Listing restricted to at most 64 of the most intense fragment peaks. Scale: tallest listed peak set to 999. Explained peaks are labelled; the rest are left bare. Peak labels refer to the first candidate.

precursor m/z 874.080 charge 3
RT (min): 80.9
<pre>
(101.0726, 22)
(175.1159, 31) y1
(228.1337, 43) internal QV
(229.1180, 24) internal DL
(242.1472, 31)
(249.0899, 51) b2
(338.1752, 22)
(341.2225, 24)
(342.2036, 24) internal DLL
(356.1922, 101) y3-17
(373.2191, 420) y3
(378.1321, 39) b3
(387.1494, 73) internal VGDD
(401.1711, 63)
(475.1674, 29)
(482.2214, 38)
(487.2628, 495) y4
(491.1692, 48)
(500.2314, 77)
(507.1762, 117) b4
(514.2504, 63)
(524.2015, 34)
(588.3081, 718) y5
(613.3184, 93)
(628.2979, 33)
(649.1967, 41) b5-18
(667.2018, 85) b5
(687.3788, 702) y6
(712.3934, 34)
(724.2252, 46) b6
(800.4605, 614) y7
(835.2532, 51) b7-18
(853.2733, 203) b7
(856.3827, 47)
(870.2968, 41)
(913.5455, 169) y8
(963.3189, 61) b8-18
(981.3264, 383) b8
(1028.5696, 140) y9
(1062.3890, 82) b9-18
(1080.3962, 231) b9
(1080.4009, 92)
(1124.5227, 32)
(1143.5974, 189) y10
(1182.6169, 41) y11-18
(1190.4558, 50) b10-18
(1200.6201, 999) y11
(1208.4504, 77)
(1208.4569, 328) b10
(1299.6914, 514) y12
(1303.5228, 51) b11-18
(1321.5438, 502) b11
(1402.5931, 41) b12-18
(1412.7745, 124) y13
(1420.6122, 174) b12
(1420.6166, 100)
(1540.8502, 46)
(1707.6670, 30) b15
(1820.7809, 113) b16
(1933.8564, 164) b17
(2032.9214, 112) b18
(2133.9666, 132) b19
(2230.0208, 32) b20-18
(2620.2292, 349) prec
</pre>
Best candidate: M(ox)TEEC(cam)GEQVQIVGDDLLVTNPTR, probability 99%
Modified residues: oxidation on M1 and carbamidomethylation on C5 | Formula: C107H178N30O42S2 | Share of listed intensity explained: 89% | Observed mass: 2619.218 Da | Stretches of unproven order: M1-T2, P21-T22

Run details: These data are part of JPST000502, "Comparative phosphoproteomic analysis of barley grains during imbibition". Experimental condition: organism: Hordeum vulgare; strain: Golden Promise; material: embryo; extract: phosphopeptide enrichment (HAMMOC, titania). Cleavage enzyme: trypsin. Analysis was carried out on TripleTOF 5600.